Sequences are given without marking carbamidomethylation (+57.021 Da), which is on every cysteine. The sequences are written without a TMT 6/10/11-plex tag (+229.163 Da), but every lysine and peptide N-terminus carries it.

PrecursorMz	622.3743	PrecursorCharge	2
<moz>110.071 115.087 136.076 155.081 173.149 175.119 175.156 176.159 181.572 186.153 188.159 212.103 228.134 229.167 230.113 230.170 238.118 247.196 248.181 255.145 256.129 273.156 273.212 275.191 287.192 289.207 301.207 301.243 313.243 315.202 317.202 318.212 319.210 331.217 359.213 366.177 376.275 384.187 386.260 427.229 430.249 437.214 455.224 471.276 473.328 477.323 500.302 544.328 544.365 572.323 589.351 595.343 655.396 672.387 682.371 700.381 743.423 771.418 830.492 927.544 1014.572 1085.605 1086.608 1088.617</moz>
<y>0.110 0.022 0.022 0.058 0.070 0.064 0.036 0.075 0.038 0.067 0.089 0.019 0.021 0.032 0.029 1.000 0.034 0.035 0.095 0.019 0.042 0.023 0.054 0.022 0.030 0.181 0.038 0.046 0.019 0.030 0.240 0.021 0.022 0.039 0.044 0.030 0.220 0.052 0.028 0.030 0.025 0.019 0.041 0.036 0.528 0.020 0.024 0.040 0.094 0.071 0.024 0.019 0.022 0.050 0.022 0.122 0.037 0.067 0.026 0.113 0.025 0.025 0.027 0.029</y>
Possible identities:
1. SPGTQAPK, very strong
Monoisotopic mass: 1242.7338 Da; Mass error: +0.2 ppm; Explained intensity: 66%; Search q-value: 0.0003; Source protein: Nucleolar and coiled-body phosphoprotein 1 (Nolc1, E9Q5C9); Species: Mus musculus; Neutral mass: 1242.734 Da; Residues whose order the peaks leave open: none
Fragment matches:
ion	m/z
whole tag	230.170
y2	473.328
b1	317.202
y1	376.275
a1	289.207
b5	700.381
y7	927.544
y3	544.365
b4	572.323
b6	771.418
internal-PGTQ	384.187
a5	672.387
internal-PGT	256.129
internal-PGTQA	455.224
a4	544.328
a6	743.423
b3	471.276
internal-PGT-H2O	238.118
a2	386.260
y6	830.492
y4-NH3	655.396
b5-H2O	682.371

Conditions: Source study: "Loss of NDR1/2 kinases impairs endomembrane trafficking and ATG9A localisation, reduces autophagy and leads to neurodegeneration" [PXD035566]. The sample was taken from Mus musculus. Sample details: strain: C57BL/6J background; material: hippocampus; time: postnatal day 20; extract: total proteome (phospho-enrichment flow-through), high-pH reversed-phase fraction; tmt mix: 5 control and 5 Ndr1/2 double knockout hippocampi; fraction: high-pH fraction 4. The protease here was trypsin. The measurements used Orbitrap Eclipse as the mass spectrometer and HCD for fragmentation.